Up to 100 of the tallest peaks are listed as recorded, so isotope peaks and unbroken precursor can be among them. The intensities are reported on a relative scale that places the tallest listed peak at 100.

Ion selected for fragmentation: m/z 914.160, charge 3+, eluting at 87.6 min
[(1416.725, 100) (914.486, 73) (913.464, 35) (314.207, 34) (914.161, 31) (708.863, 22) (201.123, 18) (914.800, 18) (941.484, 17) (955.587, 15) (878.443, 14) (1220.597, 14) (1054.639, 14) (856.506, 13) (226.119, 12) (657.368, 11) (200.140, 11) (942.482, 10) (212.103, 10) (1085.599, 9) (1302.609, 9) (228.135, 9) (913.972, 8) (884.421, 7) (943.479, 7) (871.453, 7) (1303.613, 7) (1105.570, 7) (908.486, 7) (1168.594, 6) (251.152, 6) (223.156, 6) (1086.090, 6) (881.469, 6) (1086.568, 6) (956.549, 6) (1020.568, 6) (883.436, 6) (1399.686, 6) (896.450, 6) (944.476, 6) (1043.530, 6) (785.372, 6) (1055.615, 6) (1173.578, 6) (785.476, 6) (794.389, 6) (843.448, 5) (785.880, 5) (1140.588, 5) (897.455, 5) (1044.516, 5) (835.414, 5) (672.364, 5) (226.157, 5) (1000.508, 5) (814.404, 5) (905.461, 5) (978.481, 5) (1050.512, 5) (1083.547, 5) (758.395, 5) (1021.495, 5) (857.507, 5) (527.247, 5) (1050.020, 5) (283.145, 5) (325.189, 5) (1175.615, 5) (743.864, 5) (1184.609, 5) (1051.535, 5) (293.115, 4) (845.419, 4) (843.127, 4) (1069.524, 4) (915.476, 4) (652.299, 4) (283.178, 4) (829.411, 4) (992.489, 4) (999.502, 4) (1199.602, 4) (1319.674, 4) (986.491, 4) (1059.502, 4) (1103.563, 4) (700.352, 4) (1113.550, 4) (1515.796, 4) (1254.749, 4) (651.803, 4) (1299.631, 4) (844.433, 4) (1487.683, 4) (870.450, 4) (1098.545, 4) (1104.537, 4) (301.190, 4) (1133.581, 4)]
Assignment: VDGDALMKDVEEIATVVVAKPRQEK
Posterior probability: 0.99
Formula: C118H202N32O40S | Intensity explained: 20% | Source protein: Protein LLP homolog (Llph, Q9D945) | Protein positions: 35-59 | Protein's organism: Mus musculus | Order not shown by the fragments: V1-L6, M7-V10, I13-A14, P21-K25
Interpreted peaks: b12^2+ (651.803); b12^2+ iso1 (652.299); y5 (657.368); b14^2+ (743.864); b15-H2O^2+ (785.372); y6 (785.476); b15-H2O^2+ iso1 (785.880); b15^2+ (794.389); b16-NH3^2+ (835.414); y7 (856.506); y7 iso1 (857.507); precursor-NH3^3+ (908.486); precursor^3+ (914.161); y8 (955.587); b10 (1044.516); y9 (1054.639); y19^2+ (1085.599); b11 (1173.578); y11 (1254.749); b12 (1302.609); b12 iso1 (1303.613)
Looks chimeric with: SLLVPVDNIFNASQGVR (2+), giving b2 (201.123); b3 (314.207); y12 (1319.674); y13 (1416.725); y14 (1515.796)

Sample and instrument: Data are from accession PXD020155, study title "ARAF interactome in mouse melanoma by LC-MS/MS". The sample was prepared from Mus musculus. Recorded for this sample: strain: NRAS-mutated mouse melanoma cells; material: cultured melanoma cells; medium: HAM F-12 with 10% fetal bovine serum; extract: anti-ARAF immunoprecipitation, on-bead tryptic digest. The digesting enzyme was trypsin. Acquisition: HCD on Q Exactive HF-X.